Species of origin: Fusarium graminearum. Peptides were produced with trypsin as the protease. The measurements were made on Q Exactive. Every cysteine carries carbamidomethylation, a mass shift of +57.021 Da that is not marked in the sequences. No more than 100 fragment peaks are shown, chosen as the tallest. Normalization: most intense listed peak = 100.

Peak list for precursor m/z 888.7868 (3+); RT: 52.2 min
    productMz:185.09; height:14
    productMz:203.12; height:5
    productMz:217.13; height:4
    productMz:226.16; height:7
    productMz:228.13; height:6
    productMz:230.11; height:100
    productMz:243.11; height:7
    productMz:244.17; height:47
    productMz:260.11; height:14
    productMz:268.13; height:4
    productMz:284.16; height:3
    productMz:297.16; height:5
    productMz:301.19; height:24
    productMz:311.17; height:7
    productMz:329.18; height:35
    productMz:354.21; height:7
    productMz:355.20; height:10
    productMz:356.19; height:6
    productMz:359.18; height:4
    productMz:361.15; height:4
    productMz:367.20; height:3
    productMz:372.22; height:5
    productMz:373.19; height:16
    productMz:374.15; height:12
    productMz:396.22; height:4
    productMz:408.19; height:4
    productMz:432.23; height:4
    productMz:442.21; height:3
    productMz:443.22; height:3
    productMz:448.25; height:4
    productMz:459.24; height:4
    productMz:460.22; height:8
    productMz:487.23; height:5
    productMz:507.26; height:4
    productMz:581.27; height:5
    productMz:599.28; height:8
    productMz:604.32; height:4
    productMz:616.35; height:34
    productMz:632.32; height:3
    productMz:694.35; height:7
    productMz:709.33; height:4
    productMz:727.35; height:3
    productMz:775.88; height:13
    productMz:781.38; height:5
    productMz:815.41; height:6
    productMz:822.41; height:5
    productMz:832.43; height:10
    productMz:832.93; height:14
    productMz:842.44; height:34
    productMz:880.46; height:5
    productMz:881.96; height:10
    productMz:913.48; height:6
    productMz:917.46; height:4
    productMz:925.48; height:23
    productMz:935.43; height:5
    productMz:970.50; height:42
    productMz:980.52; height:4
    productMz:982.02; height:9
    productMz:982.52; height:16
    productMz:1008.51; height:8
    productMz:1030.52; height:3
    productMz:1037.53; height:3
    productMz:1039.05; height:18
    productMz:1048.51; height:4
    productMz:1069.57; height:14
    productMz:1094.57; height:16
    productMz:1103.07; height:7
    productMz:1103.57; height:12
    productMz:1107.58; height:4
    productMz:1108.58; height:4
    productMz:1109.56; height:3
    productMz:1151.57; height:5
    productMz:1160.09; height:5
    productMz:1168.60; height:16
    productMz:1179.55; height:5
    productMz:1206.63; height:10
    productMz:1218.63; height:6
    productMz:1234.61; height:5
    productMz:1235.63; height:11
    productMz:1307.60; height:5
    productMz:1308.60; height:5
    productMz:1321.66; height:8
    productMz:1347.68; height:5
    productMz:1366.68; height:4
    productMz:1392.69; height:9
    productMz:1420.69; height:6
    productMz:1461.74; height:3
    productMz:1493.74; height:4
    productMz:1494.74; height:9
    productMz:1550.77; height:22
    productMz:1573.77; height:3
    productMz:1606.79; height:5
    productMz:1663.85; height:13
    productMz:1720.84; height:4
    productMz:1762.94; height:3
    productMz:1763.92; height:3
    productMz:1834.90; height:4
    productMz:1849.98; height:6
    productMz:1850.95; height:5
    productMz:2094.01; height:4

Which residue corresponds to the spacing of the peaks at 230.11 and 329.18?
Gap 99.07: valine (V), residue mass 99.07.

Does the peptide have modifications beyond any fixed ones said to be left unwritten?
No, none to report.

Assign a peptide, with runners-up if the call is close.
SAAVMQNLSVLGTADHVGAPEPFQPK
ID confidence: 0.99

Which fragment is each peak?
226.16 -> y(2)-H2O, 228.13 -> internal NL, 230.11 -> b(3), 243.11 -> internal QN, 244.17 -> y(2), 260.11 -> internal MQ, 301.19 -> a(4), 311.17 -> b(4)-H2O, 329.18 -> b(4), 354.21 -> y(3)-H2O, 355.20 -> y(3)-NH3, 356.19 -> internal QNL, 359.18 -> internal VMQ, 372.22 -> y(3), 373.19 -> internal PFQ, 374.15 -> internal MQN, 432.23 -> a(5), 442.21 -> b(5)-H2O, 443.22 -> internal QNLS, 460.22 -> b(5), 487.23 -> internal MQNL, 599.28 -> internal PEPFQ, 616.35 -> y(5), 775.88 -> y(15)++, 815.41 -> b(8), 832.43 -> y(16)++, 832.93 -> y(16)++ M+1, 842.44 -> y(7), 881.96 -> y(17)++, 913.48 -> y(8), 925.48 -> y(18)++, 970.50 -> y(9), 982.02 -> y(19)++, 982.52 -> y(19)++ M+1, 1030.52 -> y(20)-NH3++, 1039.05 -> y(20)++, 1069.57 -> y(10), 1094.57 -> y(21)-NH3++, 1103.07 -> y(21)++, 1103.57 -> y(21)++ M+1, 1160.09 -> y(22)-NH3++, 1168.60 -> y(22)++, 1206.63 -> y(11), 1321.66 -> y(12), 1392.69 -> y(13), 1493.74 -> y(14), 1550.77 -> y(15), 1663.85 -> y(16)

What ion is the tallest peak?
m/z 230.11 is due to b(3), that is, the first 3 residues (SAA), charge 1+.

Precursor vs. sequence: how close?
That is an error of +0.3 ppm, since the calculated m/z is 888.7865.

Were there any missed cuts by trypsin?
No missed sites.

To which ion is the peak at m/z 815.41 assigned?
The identity of the m/z 815.41 peak is b(8): the first 8 residues (SAAVMQNL), charge 1+.